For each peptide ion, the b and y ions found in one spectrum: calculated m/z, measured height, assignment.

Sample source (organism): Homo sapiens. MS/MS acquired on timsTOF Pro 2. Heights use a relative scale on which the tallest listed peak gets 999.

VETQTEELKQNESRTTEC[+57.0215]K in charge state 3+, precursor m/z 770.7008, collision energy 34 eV
307.14 = 769 [y2]
688.31 = 526 [b6]
876.42 = 309 [y14^2+]
926.94 = 749 [y15^2+]
990.97 = 868 [y16^2+]
1041.49 = 348 [y17^2+]
1106.01 = 999 [y18^2+]
1124.50 = 355 [y9]

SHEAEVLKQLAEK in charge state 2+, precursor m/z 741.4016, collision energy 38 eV
225.10 = 691 [b2]
276.16 = 266 [y2]
347.19 = 697 [y3]
354.14 = 846 [b3]
425.18 = 836 [b4]
460.28 = 97 [y4]
554.22 = 549 [b5]
588.34 = 439 [y5]
653.29 = 999 [b6]
716.43 = 668 [y6]
766.37 = 452 [b7]
829.51 = 773 [y7]
894.47 = 620 [b8]
928.58 = 305 [y8]
1022.53 = 337 [b9]
1057.63 = 444 [y9]
1128.66 = 541 [y10]
1135.61 = 208 [b10]
1206.65 = 171 [b11]
1257.70 = 723 [y11]
1335.69 = 26 [b12]

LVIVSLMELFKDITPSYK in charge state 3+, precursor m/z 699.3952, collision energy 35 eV
310.18 = 770 [y2]
326.24 = 608 [b3]
425.31 = 385 [b4]
494.26 = 614 [y4]
595.31 = 497 [y5]
670.86 = 681 [y11^2+]
708.39 = 447 [y6]
736.38 = 463 [y12^2+]
792.92 = 675 [y13^2+]
823.42 = 251 [y7]
836.44 = 999 [y14^2+]
885.97 = 619 [y15^2+]
942.51 = 681 [y16^2+]
951.51 = 307 [y8]
992.05 = 486 [y17^2+]
1098.58 = 279 [y9]
1471.75 = 212 [y12]

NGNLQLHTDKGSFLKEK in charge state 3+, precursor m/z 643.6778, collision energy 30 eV
517.33 = 845 [y4]
561.29 = 999 [b10^2+]
589.80 = 653 [b11^2+]
751.43 = 935 [y6]
808.46 = 403 [y7]
879.48 = 800 [y15^2+]
1121.57 = 83 [b10]

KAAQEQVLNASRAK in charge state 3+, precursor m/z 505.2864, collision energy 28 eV
328.67 = 354 [b6^2+]
380.23 = 261 [y7^2+]
399.24 = 270 [b4]
461.28 = 329 [y4]
527.29 = 213 [b10^2+]
528.28 = 350 [b5]
532.32 = 218 [y5]
622.34 = 302 [y11^2+]
646.36 = 999 [y6]
648.85 = 350 [b12^2+]
656.34 = 234 [b6]
657.86 = 272 [y12^2+]
693.38 = 238 [y13^2+]
755.40 = 297 [b7]
759.45 = 213 [y7]
858.52 = 188 [y8]
868.49 = 109 [b8]
982.53 = 166 [b9]

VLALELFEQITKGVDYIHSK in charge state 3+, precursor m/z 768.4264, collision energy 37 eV
213.16 = 133 [b2]
234.14 = 119 [y2]
284.20 = 166 [b3]
371.20 = 83 [y3]
397.28 = 182 [b4]
484.29 = 58 [y4]
523.79 = 236 [y9^2+]
526.32 = 92 [b5]
574.31 = 146 [y10^2+]
630.85 = 196 [y11^2+]
639.41 = 100 [b6]
647.35 = 106 [y5]
694.88 = 180 [y12^2+]
721.92 = 110 [b13^2+]
759.40 = 233 [y13^2+]
762.38 = 114 [y6]
786.48 = 193 [b7]
832.94 = 211 [y14^2+]
861.45 = 146 [y7]
889.48 = 232 [y15^2+]
915.52 = 232 [b8]
918.47 = 136 [y8]
954.00 = 432 [y16^2+]
1010.54 = 315 [y17^2+]
1043.58 = 99 [b9]
1046.06 = 573 [y18^2+]
1046.56 = 999 [y9]
1102.60 = 138 [y19^2+]
1147.61 = 31 [y10]
1156.66 = 89 [b10]
1257.71 = 14 [b11]
1260.69 = 64 [y11]
1517.80 = 89 [y13]
1664.86 = 47 [y14]

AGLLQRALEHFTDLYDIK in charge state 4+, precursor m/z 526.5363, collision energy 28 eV
260.20 = 410 [y2]
412.26 = 856 [b8^2+]
545.31 = 999 [b10^2+]
651.37 = 651 [y5]
766.40 = 722 [y6]
867.45 = 401 [y7]
952.56 = 500 [b9]
1014.51 = 598 [y8]

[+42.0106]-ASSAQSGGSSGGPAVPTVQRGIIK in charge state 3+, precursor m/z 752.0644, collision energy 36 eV
260.20 = 568 [y2]
288.12 = 444 [b3]
359.16 = 183 [b4]
373.28 = 215 [y3]
430.30 = 581 [y4]
487.21 = 633 [b5]
506.32 = 718 [y9^2+]
555.85 = 59 [y10^2+]
696.92 = 999 [y14^2+]
740.44 = 209 [y15^2+]
783.95 = 758 [y16^2+]
812.46 = 666 [y17^2+]
840.97 = 842 [y18^2+]
884.49 = 509 [y19^2+]
948.52 = 594 [y20^2+]
976.40 = 255 [b12]
1011.63 = 868 [y9]
1027.55 = 261 [y22^2+]
1071.07 = 797 [y23^2+]
1110.70 = 287 [y10]
1278.79 = 346 [y12]

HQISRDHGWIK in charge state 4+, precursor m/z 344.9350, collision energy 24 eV
379.21 = 585 [b3]
437.72 = 706 [b7^2+]
446.28 = 611 [y3]
456.25 = 725 [y7^2+]
466.23 = 999 [b8^2+]
466.24 = 235 [b4]
503.30 = 153 [y4]
620.33 = 395 [y10^2+]
737.37 = 274 [b6]
931.45 = 414 [b8]

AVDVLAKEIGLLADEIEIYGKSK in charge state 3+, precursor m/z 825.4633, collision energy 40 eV
286.14 = 854 [b3]
291.67 = 999 [y5^2+]
385.21 = 389 [b4]
413.74 = 401 [b8^2+]
419.26 = 717 [y4]
469.27 = 448 [y8^2+]
498.29 = 423 [b5]
533.79 = 128 [y9^2+]
555.33 = 559 [b11^2+]
569.33 = 534 [b6]
582.32 = 508 [y5]
591.31 = 517 [y10^2+]
611.87 = 162 [b12^2+]
647.39 = 687 [b13^2+]
683.37 = 465 [y12^2+]
695.41 = 286 [y6]
697.42 = 359 [b7]
704.91 = 324 [b14^2+]
739.91 = 628 [y13^2+]
768.42 = 585 [y14^2+]
769.43 = 969 [b15^2+]
824.45 = 457 [y7]
825.97 = 470 [b16^2+]
826.47 = 909 [b8]
890.49 = 452 [b17^2+]
937.54 = 359 [y8]
939.55 = 559 [b9]
953.53 = 341 [y17^2+]
989.05 = 273 [y18^2+]
996.57 = 521 [b10]
1045.59 = 943 [y19^2+]
1066.58 = 508 [y9]
1095.12 = 363 [y20^2+]
1109.66 = 333 [b11]
1152.64 = 909 [y21^2+]
1181.60 = 47 [y10]
1222.74 = 43 [b12]
1252.64 = 380 [y11]
1293.78 = 290 [b13]
1365.73 = 367 [y12]
1408.80 = 60 [b14]

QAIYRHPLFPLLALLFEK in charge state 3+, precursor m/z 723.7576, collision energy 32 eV
276.16 = 49 [y2]
385.21 = 796 [b6^2+]
490.28 = 648 [b8^2+]
522.33 = 516 [y9^2+]
563.81 = 741 [b9^2+]
612.34 = 714 [b10^2+]
649.39 = 209 [y5]
700.93 = 999 [y12^2+]
720.43 = 285 [y6]
725.42 = 571 [b12^2+]
760.94 = 812 [b13^2+]
769.41 = 467 [b6]
817.48 = 626 [b14^2+]
833.51 = 423 [y7]
946.60 = 263 [y8]
979.55 = 533 [b8]
985.58 = 329 [y16^2+]
1043.65 = 66 [y9]
1190.72 = 362 [y10]
1303.80 = 302 [y11]